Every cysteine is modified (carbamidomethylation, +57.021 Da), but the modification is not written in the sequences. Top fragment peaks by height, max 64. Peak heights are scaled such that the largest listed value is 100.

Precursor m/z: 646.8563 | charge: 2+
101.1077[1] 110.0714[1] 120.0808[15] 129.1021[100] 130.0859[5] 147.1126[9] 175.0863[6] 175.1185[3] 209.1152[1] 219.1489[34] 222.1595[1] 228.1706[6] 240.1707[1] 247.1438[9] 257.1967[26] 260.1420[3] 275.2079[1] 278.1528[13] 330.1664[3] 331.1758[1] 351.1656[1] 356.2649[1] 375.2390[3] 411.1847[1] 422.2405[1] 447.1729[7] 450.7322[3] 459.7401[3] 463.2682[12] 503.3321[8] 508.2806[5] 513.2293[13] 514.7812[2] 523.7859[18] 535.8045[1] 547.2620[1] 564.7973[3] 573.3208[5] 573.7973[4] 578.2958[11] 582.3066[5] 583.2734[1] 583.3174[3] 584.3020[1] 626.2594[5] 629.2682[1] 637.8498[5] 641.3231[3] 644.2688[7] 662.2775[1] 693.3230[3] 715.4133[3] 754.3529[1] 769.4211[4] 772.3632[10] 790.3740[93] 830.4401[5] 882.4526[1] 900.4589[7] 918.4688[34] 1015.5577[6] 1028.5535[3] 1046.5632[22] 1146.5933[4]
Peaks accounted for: 129.10: y1-H2O, 790.37: y7, 918.47: y8, 219.15: a2, 257.20: int. KK, 1046.56: y9, 523.79: y9^2+, 120.08: imm(F), 513.23: int. PDDGK, 278.15: y2, 463.27: y4, 578.30: y5, 772.36: y7-H2O, 247.14: b2, 147.11: y1, 503.33: b4, 644.27: int. PDDGKM, 900.46: y8-H2O, 228.17: int. VK, 1015.56: b9, 573.32: y10^2+, 130.09: y1-NH3, 508.28: b9^2+, 637.85: parent-H2O^2+, 830.44: b7, 573.80: b10^2+, 1146.59: b10, 1028.55: y9-H2O, 564.80: b10-H2O^2+, 693.32: y6, 459.74: y8^2+, 715.41: b6, 375.24: b3, 450.73: y8-H2O^2+, 260.14: y2-H2O, 514.78: y9-H2O^2+, 356.26: int. VKK, 101.11: imm(K)
Best match: FVKKPDDGKMK, almost certain
Monoisotopic mass: 1291.6958 Da
Matched intensity: 89%
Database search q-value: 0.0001
Species: Homo sapiens
Stretches of unproven order: G8-K9

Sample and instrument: The specimen is from Homo sapiens. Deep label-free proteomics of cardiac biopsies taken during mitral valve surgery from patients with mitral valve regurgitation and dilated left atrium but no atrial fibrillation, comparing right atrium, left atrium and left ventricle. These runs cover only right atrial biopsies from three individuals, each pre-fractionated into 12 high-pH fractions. The sample: material: right atrium biopsy; clinical group: mitral valve regurgitation; fraction: 10. Protein cleavage by trypsin. Instrument = Q Exactive; fragmentation = HCD.